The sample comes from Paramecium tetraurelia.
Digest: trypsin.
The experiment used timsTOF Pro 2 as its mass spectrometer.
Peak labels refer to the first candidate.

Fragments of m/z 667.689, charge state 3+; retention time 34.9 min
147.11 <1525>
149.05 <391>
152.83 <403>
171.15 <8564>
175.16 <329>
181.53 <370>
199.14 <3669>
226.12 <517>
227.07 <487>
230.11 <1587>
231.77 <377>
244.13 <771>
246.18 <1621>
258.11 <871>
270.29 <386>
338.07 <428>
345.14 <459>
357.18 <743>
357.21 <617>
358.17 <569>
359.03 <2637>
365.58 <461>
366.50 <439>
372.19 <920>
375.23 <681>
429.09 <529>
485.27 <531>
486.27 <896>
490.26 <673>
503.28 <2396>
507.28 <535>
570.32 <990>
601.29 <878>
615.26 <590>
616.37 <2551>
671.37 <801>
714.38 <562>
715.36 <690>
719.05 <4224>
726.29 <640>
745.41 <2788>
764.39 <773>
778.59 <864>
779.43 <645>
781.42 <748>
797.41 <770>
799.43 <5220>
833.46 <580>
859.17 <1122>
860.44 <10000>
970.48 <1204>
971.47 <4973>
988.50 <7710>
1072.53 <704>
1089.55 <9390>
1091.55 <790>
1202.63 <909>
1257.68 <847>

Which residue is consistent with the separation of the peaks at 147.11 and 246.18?
Observed difference: 99.07. Matching residue: valine (V). Residue mass: 99.07.

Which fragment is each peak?
- y1, 147.11
- y2, 246.18
- y3, 375.23
- y4, 503.28
- y5, 616.37
- y6, 745.41
- y7, 860.44
- y8, 988.50
- y9, 1089.55
- y10, 1202.63
- b2, 199.14
- b5, 570.32
- b6, 671.37
- b7, 799.43
- b9^2, 507.28
- y3-H2O, 357.21
- y4-H2O, 485.27
- y8-H2O, 970.48
- y8-NH3, 971.47
- y9-NH3, 1072.53
- b7-H2O, 781.42
- a2, 171.15
- internal-QT, 230.11
- internal-DK, 244.13
- internal-QE, 258.11
- internal-TQD, 345.14
- internal-QEV, 357.18
- internal-DKQ, 372.19
- internal-KQTQ, 486.27

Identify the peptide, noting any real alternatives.
* VVDKQTQLTQDQ[Deamidated]IQEVK, 0.99

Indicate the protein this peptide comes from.
PiggyBac transposable element-derived protein domain-containing protein (GSPATT00012475001, A0D1N4), residues 695 to 711.

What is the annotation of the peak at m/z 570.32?
At m/z 570.32: b5, corresponding to the first 5 residues (VVDKQ), charge 1+.

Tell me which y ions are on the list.
y1, y2, y3, y4, y5, y6, y7, y8, y9 and y10.

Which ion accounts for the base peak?
The peak at m/z 860.44 belongs to y7, i.e. the last 7 residues (DQIQEVK), charge 1+.